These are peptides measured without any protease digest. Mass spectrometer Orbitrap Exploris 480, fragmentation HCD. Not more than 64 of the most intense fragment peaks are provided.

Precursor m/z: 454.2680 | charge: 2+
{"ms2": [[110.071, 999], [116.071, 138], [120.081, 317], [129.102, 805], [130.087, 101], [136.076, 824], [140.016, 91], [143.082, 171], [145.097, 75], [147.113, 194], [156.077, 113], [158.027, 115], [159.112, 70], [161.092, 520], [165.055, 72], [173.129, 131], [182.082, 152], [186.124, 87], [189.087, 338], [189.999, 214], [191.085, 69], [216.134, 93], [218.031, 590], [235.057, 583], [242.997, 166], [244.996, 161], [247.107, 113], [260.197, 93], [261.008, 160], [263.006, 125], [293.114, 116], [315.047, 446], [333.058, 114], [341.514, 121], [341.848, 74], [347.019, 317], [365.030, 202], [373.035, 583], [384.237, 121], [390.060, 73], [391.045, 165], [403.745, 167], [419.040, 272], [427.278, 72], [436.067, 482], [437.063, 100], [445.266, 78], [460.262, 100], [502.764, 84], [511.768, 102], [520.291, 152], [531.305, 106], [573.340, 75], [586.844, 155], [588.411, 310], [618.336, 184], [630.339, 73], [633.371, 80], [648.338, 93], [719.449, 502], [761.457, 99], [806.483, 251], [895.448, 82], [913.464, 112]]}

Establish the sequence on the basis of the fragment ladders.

The precursor, m/z 454.2680 with charge state 2+, has neutral mass 906.521 Da.

We read the y series from the C-terminus, starting from water plus a proton (19.018):
y1 147.113: +128.095 = K
y2 260.197: +113.084 = L/I
y(n) 588.411: +328.214 = an unread stretch
y(n) 719.449: +131.038 = M
y(n) 806.483: +87.034 = S
Last y -> MH+ (whole peptide): 101.05 = T

b series, read from the N-terminus, starting from a proton (1.007):
b2 189.087: +188.080 = perhaps G + M, or S + T (order unknown)
b(n) 648.338: +459.251 = an unread stretch
Difference between MH+ less water and the last b ion: 241.18 = perhaps K + L/I (order unknown)

Together the steps give TSM(328.214 Da)LK, with each open stretch written as its mass. Mass does not tell L from I, so L stands for either.

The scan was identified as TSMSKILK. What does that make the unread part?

Gap 328.214 -> SKI (328.211)
Peptide mass: 906.521 Da (calculated).

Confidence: almost certain
Matched peaks:
129.102  y(1)-H2O+
130.087  y(1)-NH3+
147.113  y(1)+
161.092  a(2)+
189.087  b(2)+
260.197  y(2)+
403.745  y(7)++
445.266  p-H2O++
588.411  y(5)+
648.338  b(6)+
719.449  y(6)+
806.483  y(7)+
Likely interfering peptide: RLNFSHGTHEY [z=3] - y(1)+ 182.082, b(3)+ 384.237, b(4)+ 531.305, b(5)+ 618.336, b(8)+ 913.464